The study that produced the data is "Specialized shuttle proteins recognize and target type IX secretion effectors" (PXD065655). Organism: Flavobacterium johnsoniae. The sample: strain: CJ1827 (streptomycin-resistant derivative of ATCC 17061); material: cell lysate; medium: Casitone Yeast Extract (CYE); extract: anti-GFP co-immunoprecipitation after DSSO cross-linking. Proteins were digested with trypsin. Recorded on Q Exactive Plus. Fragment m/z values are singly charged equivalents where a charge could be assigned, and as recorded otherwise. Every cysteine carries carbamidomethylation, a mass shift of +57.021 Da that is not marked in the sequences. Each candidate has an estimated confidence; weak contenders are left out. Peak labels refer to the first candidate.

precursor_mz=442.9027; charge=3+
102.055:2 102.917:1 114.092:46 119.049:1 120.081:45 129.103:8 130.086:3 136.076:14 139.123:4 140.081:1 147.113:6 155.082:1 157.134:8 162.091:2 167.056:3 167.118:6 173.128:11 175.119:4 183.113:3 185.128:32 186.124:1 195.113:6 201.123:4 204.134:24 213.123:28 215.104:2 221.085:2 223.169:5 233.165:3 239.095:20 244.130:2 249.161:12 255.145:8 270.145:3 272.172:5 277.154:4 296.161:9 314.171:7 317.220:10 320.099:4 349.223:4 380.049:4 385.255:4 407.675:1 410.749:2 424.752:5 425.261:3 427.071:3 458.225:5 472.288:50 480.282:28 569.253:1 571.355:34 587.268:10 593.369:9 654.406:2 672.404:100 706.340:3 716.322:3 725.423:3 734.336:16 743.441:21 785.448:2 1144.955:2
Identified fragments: 102.06 -> imm E, 120.08 -> imm F, 129.10 -> y1-18, 130.09 -> y1-17, 136.08 -> imm Y, 147.11 -> y1, 186.12 -> y2-18, 204.13 -> y2, 244.13 -> b2, 317.22 -> y3, 458.23 -> b4, 480.28 -> y4, 569.25 -> b5-18, 587.27 -> b5, 593.37 -> y5, 706.34 -> a6, 716.32 -> b6-18, 734.34 -> b6
Best candidate: KDVDEFIYIGK - 99%
Mods: none; Molecular formula: C62H95N13O19; Precursor mass error: -0.3 ppm; Intensity explained: 28%; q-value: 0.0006; Neutral mass: 1325.686 Da